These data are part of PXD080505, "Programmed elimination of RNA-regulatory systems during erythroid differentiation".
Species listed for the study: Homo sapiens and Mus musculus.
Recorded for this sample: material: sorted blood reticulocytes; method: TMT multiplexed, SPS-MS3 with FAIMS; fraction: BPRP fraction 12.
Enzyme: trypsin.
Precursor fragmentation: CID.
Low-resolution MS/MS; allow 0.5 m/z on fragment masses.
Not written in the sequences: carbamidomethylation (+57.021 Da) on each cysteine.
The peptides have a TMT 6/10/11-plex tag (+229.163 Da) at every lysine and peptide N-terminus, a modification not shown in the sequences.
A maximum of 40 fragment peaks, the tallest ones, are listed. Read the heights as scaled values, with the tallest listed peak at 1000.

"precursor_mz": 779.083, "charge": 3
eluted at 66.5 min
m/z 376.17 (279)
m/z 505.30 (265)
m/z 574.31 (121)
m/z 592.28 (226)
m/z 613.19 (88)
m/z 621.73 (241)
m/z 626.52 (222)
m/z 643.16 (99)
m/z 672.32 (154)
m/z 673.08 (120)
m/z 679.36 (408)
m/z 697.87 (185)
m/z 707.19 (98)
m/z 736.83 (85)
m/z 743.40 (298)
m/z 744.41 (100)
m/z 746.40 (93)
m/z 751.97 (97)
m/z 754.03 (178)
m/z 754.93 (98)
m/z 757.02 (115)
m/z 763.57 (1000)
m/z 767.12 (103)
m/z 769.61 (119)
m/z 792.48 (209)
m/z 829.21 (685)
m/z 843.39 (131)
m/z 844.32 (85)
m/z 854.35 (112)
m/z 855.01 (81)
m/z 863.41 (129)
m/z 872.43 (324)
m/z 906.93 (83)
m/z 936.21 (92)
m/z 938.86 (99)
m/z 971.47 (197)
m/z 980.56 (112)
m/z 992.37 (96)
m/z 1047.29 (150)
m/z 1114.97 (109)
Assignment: LCAPPMNTQTSLLSSEK
Certainty: secure, 99%
Formula: C94[13C]8H173N23[15N]2O32S2
Matched intensity: 59%
Bonds covered: 8 of 16
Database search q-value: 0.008
From protein: Ubiquitin carboxyl-terminal hydrolase 19 (Usp19, Q3UJD6)
Taxon: Mus musculus
Annotation:
763.57 b12-H2O++
829.21 b13++
679.36 y4
872.43 b14++
376.17 y1
505.30 y2
621.73 b9++
592.28 y3
792.48 y5
971.47 b16-H2O++
672.32 b10++
863.41 b14-H2O++
574.31 b3
980.56 b16++
906.93 b15-H2O++